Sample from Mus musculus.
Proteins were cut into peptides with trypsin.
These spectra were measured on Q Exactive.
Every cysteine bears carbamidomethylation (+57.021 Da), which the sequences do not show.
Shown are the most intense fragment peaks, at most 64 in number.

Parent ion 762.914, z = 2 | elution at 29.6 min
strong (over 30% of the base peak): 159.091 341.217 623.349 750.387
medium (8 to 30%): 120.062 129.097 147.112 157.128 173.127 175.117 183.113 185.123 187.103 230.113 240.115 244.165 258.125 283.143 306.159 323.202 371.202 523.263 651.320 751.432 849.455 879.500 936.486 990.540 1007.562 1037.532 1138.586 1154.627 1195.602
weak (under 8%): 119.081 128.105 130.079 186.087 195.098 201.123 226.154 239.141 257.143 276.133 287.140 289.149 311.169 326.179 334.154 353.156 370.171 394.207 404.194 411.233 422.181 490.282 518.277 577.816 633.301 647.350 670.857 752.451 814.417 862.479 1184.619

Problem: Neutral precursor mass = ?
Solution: The calculation (m/z − 1.00728) × 2 returns 1523.813 Da.

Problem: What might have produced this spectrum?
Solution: LAWFQQKPGQPPK
Confidence: very high, 99%

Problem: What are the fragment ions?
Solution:
147.112: y1
159.091: immonium W
186.087: int(GQ)
226.154: y2-H2O
244.165: y2
258.125: int(AW)
276.133: int(FQ)
306.159: int(WF-CO)
334.154: int(WF)
341.217: y3
404.194: int(FQQ)
411.233: int(QKPG)
490.282: a4
518.277: b4
577.816: y10 2+
623.349: y6
670.857: y11 2+
862.479: y8-NH3
879.500: y8
990.540: y9-NH3
1007.562: y9
1154.627: y10
1184.619: b10
Another precursor seems to contribute: VTQGTTSVVQSFNR [z=2] - y1 175.117, b2 201.123, y4 523.263, y5 651.320, y6 750.387, y7 849.455, y8 936.486, y9 1037.532, y10 1138.586, y11 1195.602